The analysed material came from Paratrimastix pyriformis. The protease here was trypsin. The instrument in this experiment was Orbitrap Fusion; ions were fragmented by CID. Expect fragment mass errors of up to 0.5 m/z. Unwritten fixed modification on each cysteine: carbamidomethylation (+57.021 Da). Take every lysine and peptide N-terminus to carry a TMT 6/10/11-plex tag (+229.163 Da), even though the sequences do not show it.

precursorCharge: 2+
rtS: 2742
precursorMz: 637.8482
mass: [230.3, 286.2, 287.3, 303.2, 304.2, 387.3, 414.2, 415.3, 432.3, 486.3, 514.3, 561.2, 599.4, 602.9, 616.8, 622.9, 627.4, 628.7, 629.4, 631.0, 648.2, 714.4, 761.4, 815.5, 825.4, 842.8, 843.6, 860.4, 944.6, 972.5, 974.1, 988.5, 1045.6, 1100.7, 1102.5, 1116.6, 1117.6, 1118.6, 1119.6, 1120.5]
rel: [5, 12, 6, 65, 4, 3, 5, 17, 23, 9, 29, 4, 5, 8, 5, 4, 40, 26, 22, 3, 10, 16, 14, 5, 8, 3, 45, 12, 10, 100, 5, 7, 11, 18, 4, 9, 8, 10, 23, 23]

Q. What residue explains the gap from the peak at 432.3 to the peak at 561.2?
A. They sit 128.9 apart, and that matches glutamate (E) (residue mass 129.0).

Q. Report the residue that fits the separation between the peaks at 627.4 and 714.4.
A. Taking the difference yields 87.0, in agreement with serine (S), residue mass 87.0.

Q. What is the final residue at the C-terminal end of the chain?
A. That is arginine (R).

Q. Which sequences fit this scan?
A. GQVISEEQR
Match confidence: 0.99

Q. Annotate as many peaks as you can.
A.
| m/z | ion |
|---|---|
| 286.2 | y2-NH3 |
| 303.2 | y2 |
| 387.3 | a2 |
| 414.2 | y3-H2O |
| 415.3 | b2 |
| 432.3 | y3 |
| 486.3 | a3 |
| 514.3 | b3 |
| 561.2 | y4 |
| 599.4 | a4 |
| 627.4 | b4 |
| 628.7 | parent-H2O++ |
| 648.2 | y5 |
| 714.4 | b5 |
| 761.4 | y6 |
| 815.5 | a6 |
| 825.4 | b6-H2O |
| 843.6 | b6 |
| 860.4 | y7 |
| 972.5 | b7 |
| 988.5 | y8 |

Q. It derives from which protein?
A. Elongation factor 2 (PAPYR_8680, A0ABQ8UCI6), residues 812 to 820; it is shared, with other genes numbering 1.